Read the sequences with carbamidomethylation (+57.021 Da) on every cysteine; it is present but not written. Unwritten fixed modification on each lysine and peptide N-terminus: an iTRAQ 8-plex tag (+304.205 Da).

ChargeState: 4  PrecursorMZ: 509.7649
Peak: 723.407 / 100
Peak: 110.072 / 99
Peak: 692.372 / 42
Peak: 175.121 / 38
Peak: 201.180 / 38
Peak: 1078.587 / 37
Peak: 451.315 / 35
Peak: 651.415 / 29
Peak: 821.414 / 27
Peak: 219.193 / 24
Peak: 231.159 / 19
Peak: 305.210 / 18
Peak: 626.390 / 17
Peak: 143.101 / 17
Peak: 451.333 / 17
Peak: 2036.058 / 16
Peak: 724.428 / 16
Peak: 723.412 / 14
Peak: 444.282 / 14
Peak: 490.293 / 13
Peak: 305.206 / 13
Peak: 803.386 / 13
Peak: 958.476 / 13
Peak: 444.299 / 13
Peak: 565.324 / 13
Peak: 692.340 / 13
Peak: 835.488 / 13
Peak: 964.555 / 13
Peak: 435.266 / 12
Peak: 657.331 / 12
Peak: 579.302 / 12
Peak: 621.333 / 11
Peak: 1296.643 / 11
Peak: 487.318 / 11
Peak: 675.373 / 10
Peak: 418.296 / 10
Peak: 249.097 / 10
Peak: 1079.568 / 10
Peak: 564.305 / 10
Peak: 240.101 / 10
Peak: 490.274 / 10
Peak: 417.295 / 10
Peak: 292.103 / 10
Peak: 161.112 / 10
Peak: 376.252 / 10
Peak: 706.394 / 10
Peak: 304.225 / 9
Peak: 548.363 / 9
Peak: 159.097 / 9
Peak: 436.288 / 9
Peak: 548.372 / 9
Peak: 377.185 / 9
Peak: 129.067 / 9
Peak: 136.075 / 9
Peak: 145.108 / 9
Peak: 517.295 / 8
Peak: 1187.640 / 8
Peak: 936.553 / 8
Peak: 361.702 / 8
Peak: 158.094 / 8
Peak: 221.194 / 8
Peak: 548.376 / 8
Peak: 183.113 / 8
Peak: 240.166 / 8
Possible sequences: {"RFN(+0.98)LAGNHEQEFLR": "98%"}
Elemental formula: C83[13C]7H138N27[15N]O26
Theoretical neutral mass: 2035.0542 Da
Error: -11.6 ppm
Share of listed intensity explained: 48%
Bond coverage: 10 of 13
Order not shown by the fragments: F2-N3, L4-A5, F12-L13
Peak identities:
y1	175.121
y3	435.266
y4	564.305
y5	692.372
y6	821.414
y7	958.476
y9^3	377.185
y11^2	657.331
b1^2	231.159
b3	723.407
b6	964.555
b7	1078.587
b13^3	621.333
y1-17	158.094
y11-17	1296.643
b3-17	706.394
a6	936.553
parent	2036.058
internal AG	129.067
imm. H	110.072
cleaved tag	305.210

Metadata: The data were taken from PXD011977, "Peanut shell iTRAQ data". Sample origin: Arachis hypogaea. Sample details: run type: fraction series; material: shell; extract: high-pH reversed-phase peptide fraction; itraq channels: mixed treatment conditions. Peptides were produced with trypsin as the protease. Spectrometer: TripleTOF 5600.